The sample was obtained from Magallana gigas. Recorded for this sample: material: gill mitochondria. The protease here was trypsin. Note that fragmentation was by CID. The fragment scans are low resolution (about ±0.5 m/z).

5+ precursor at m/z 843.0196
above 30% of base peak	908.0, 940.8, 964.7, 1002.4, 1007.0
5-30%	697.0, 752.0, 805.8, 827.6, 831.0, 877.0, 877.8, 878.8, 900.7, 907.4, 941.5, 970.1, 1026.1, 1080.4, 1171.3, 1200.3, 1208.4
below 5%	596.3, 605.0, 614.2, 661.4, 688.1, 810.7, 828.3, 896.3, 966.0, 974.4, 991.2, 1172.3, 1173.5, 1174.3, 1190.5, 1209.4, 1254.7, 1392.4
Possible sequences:
1. TSFDYSGSEYAIAVPEREEVDIVDMEDIFKIPHLPAK 90%
Chemical formula: C190H288N44O62S
Precursor error: +3.8 ppm
Matched intensity: 26%
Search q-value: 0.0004
Neutral mass: 4210.062 Da
Peak annotations: 877.0 y15²⁺, 991.2 y17²⁺ +DI, 940.8 y24³⁺, 1080.4 y28³⁺, 1200.3 y32³⁺, 614.2 b5, 974.4 b9, 1208.4 b11 +YA, 1392.4 b13 +IA, 697.0 b13²⁺, 1173.5 b21²⁺, 596.3 b5-H2O, 1190.5 b11-H2O, 1002.4 b18²⁺ or y26³⁺, 1209.4 b11 iso1